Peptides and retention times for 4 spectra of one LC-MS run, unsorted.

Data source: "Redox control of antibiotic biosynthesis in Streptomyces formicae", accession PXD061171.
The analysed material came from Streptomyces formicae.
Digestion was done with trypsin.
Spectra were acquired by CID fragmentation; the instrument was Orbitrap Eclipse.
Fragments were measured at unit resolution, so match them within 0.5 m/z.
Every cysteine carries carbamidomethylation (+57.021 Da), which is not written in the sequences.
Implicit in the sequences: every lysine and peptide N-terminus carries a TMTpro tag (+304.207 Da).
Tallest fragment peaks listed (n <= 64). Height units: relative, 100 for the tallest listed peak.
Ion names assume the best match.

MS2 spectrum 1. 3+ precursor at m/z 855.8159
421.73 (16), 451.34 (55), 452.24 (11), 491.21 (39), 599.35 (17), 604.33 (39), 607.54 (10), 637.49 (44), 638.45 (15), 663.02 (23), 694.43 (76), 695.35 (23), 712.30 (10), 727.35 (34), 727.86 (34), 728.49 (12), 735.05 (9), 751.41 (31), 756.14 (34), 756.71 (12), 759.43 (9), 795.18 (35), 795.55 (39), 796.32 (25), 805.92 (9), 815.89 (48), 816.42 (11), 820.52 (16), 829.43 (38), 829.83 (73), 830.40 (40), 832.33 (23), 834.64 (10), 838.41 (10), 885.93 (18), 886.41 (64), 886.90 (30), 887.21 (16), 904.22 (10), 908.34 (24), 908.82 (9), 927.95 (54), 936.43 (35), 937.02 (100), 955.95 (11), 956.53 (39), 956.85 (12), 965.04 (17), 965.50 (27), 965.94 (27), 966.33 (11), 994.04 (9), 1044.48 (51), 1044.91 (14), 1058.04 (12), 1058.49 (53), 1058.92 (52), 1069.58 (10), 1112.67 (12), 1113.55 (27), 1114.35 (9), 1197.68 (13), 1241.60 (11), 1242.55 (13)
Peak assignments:
| m/z | ion |
|---|---|
| 451.34 | y1 |
| 637.49 | y2 |
| 694.43 | y3 |
| 795.55 | y4 |
| 908.82 | y5 |
| 1112.67 | y7 |
| 1241.60 | y8 |
| 805.92 | y11^2+ |
| 421.73 | b5^2+ |
| 599.35 | b8^2+ |
| 663.02 | b9^2+ |
| 727.35 | b10^2+ |
| 756.14 | b11^2+ |
| 829.83 | b12^2+ |
| 886.41 | b13^2+ |
| 936.43 | b14^2+ |
| 965.50 | b15^2+ |
| 1058.49 | b16^2+ |
| 820.52 | b12-H2O^2+ |
| 452.24 | y1 iso1 |
| 638.45 | y2 iso1 |
| 695.35 | y3 iso1 |
Shortlist:
1) SHIAEILQQEGFITGWK (very strong)
RT: 93.6 min

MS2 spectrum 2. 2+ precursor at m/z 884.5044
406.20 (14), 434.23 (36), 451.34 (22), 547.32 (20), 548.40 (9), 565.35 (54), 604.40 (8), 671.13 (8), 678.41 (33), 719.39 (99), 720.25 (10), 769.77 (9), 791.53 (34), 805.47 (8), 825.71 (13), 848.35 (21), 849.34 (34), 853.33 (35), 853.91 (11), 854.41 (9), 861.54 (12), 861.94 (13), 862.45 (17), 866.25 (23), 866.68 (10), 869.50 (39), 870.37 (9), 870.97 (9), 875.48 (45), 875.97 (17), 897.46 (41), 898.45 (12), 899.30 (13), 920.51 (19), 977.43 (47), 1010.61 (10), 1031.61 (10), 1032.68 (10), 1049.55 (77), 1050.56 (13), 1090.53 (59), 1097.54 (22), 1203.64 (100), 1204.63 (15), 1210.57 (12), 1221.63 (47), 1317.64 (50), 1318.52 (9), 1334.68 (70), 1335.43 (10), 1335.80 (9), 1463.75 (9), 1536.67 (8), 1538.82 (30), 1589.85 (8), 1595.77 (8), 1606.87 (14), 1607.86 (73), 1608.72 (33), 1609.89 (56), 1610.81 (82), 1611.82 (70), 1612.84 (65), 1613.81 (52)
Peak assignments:
| m/z | ion |
|---|---|
| 451.34 | y1 |
| 565.35 | y2 |
| 678.41 | y3 |
| 791.53 | y4 |
| 920.51 | y5 |
| 1049.55 | y6 |
| 1221.63 | y8 |
| 1334.68 | y9 |
| 434.23 | b1 |
| 547.32 | b2 |
| 604.40 | b3 |
| 719.39 | b4 |
| 848.35 | b5 |
| 977.43 | b6 |
| 1090.53 | b7 |
| 1203.64 | b8 |
| 1317.64 | b9 |
| 1031.61 | y6-H2O |
| 406.20 | a1 |
| 875.48 | p-H2O^2+ |
| 548.40 | b2 iso1 |
| 720.25 | b4 iso1 |
| 1050.56 | y6 iso1 |
| 1318.52 | b9 iso1 |
Shortlist:
1) ELGDEELLNK (very strong)
RT: 69.3 min

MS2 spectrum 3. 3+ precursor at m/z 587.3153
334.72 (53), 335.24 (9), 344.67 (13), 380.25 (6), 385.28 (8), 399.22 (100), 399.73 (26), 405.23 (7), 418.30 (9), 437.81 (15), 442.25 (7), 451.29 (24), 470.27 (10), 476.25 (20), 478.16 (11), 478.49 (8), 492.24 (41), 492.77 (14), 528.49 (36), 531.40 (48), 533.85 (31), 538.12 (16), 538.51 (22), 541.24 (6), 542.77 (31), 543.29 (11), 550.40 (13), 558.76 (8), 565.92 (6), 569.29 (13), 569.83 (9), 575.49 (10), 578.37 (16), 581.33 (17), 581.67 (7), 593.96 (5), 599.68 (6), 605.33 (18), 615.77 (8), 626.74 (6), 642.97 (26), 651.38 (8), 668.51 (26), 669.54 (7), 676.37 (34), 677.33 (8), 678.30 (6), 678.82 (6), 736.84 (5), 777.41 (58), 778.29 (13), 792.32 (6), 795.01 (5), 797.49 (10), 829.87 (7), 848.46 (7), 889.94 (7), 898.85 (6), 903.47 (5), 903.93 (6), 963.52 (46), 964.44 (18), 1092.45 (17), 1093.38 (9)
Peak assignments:
| m/z | ion |
|---|---|
| 405.23 | y3 |
| 476.25 | y4 |
| 605.33 | y5 |
| 676.37 | y6 |
| 777.41 | y7 |
| 963.52 | y8 |
| 1092.45 | y9 |
| 615.77 | y10^2+ |
| 418.30 | b1 |
| 531.40 | b2 |
| 668.51 | b3 |
| 334.72 | b3^2+ |
| 797.49 | b4 |
| 399.22 | b4^2+ |
| 492.24 | b5^2+ |
| 542.77 | b6^2+ |
| 578.37 | b7^2+ |
| 642.97 | b8^2+ |
| 380.25 | y7-H2O^2+ |
| 533.85 | b6-H2O^2+ |
| 581.33 | p-H2O^3+ |
| 677.33 | y6 iso1 |
| 778.29 | y7 iso1 |
| 964.44 | y8 iso1 |
| 1093.38 | y9 iso1 |
Shortlist:
1) ILHEWTAEATER (very strong)
RT: 71.0 min

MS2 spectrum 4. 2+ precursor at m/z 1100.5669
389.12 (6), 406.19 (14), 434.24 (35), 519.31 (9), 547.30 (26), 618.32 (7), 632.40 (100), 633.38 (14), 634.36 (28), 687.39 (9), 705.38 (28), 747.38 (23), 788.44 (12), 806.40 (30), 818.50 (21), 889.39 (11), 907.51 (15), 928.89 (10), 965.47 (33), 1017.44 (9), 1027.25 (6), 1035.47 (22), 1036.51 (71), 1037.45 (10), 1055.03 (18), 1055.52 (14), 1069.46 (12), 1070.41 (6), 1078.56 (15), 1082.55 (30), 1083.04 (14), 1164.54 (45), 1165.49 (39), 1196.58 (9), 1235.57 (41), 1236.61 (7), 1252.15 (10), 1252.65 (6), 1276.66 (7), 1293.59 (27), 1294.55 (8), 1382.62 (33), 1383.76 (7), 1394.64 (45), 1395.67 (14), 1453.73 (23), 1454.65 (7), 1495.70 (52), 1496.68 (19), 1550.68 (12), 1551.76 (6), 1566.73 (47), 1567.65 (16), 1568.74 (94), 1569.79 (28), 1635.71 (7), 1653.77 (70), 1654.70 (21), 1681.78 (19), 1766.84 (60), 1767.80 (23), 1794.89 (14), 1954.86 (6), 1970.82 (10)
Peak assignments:
| m/z | ion |
|---|---|
| 632.40 | y5 |
| 747.38 | y6 |
| 965.47 | y8 |
| 1036.51 | y9 |
| 1165.49 | y10 |
| 1293.59 | y11 |
| 1394.64 | y12 |
| 1495.70 | y13 |
| 1566.73 | y14 |
| 1653.77 | y15 |
| 1766.84 | y16 |
| 434.24 | b1 |
| 547.30 | b2 |
| 634.36 | b3 |
| 705.38 | b4 |
| 806.40 | b5 |
| 907.51 | b6 |
| 1035.47 | b7 |
| 1164.54 | b8 |
| 1235.57 | b9 |
| 1382.62 | b10 |
| 1453.73 | b11 |
| 1568.74 | b12 |
| 1681.78 | b13 |
| 1794.89 | b14 |
| 1954.86 | b15 |
| 389.12 | y3-NH3 |
| 1276.66 | y11-NH3 |
| 1635.71 | y15-H2O |
| 687.39 | b4-H2O |
| 788.44 | b5-H2O |
| 889.39 | b6-H2O |
| 1017.44 | b7-H2O |
| 1550.68 | b12-H2O |
| 406.19 | y3 or a1 |
| 519.31 | a2 or y4 |
| 818.50 | y7 or y15-H2O^2+ |
| 633.38 | y5 iso1 |
| 1037.45 | y9 iso1 |
| 1236.61 | b9 iso1 |
| 1294.55 | y11 iso1 |
| 1383.76 | b10 iso1 |
| 1395.67 | y12 iso1 |
| 1454.65 | b11 iso1 |
| 1496.68 | y13 iso1 |
| 1567.65 | y14 iso1 |
| 1569.79 | b12 iso1 |
| 1654.70 | y15 iso1 |
| 1767.80 | y16 iso1 |
Shortlist:
1) ELSATTQEAFADLLCAR (very strong)
RT: 95.7 min